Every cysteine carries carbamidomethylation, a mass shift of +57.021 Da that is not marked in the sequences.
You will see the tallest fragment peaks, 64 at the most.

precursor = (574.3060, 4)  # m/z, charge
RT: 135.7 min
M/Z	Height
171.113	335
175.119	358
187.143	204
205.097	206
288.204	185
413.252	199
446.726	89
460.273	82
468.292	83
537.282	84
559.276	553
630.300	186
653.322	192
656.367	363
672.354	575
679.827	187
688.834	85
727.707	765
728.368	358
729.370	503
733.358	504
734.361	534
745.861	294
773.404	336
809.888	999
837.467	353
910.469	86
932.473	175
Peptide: LGGGDKPLVVVDYAHTPDALEK 0.90
Calculated mass: 2293.1954 Da; Precursor mass error: -0.2 ppm; Matched intensity: 39%; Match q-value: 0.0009; Protein: UDP-N-acetylmuramoyl-L-alanyl-D-glutamate--2,6-diaminopimelate ligase (murE, Q88N81); Measured neutral mass: 2293.195 Da; Order taken from the database: G3-V9, D12-A14, P17-D18, A19-K22
Marked peaks:
- b2, 171.113
- y8-H2O++, 446.726
- y4, 460.273
- y11++, 630.300
- y6, 672.354
- y12++, 679.827
- y21+++, 727.707
- y13++, 729.370
- y7, 773.404
- b9, 837.467
- y8, 910.469

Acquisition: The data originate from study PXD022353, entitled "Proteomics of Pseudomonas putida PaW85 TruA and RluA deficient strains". The sample under study is from Pseudomonas putida KT2440. Recorded for this sample: strain: PaW85 (KT2440 isogenic); material: whole cells; genotype: rluA deletion; medium: M9 glucose + casamino acids; time: mid-log phase. Digested with trypsin. Instrument = LTQ Orbitrap XL.